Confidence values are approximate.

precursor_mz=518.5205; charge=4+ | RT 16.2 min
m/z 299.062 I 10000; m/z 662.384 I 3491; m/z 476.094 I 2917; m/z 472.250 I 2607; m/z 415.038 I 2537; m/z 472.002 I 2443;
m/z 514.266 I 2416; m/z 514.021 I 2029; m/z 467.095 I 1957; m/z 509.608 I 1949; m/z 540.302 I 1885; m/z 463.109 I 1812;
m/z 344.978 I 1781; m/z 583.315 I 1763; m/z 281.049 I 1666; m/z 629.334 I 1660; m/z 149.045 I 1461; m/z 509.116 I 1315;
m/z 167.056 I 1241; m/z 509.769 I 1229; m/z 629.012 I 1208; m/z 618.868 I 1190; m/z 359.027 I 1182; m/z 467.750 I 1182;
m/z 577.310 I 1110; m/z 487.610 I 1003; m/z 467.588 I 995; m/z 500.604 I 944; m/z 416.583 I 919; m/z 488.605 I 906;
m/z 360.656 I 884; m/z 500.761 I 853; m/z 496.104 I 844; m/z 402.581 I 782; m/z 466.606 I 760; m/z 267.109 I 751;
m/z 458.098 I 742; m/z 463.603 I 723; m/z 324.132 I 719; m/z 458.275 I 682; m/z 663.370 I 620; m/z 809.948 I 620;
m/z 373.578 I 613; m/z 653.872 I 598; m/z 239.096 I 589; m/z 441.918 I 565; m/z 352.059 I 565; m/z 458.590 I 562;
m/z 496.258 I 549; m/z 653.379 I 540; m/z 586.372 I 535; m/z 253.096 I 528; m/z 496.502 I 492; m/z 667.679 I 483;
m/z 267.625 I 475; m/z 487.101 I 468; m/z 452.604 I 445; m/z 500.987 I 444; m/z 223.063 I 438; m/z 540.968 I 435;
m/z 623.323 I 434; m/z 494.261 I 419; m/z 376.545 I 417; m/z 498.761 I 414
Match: ADHEGTHSTKRGHAKSRPV
Chance of being right: 90%
PTMs: none
Formula: C85H139N33O28
Calculated monoisotopic mass: 2070.0467 Da
Matched intensity: 32%
Cleavages seen: 9 of 18
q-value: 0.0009
Species: Homo sapiens
Measured neutral mass: 2070.053 Da
Residues whose order the peaks leave open: G5-T6, T9-A14, S16-V19
Peak labels:
324.13  b3
441.92  y12^3
458.28  y4
472.00  y17^4
472.25  y17^4 13C
487.61  y13^3
500.76  y18^4
514.02  precursor-H2O^4
514.27  precursor-NH3^4
540.30  y15^3
583.32  y16^3
586.37  y5
618.87  y11^2
629.01  y17^3
653.38  y12-H2O^2
653.87  y12-NH3^2
662.38  y12^2
809.95  y15^2

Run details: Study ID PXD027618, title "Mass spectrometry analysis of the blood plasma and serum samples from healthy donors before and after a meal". Sample organism: Homo sapiens. Experimental condition: material: blood serum; clinical group: healthy; extract: endogenous peptides (below 10 kDa ultrafiltrate, C18 desalted). Enzyme field: none; sample not digested. Which instrument? Q Exactive HF.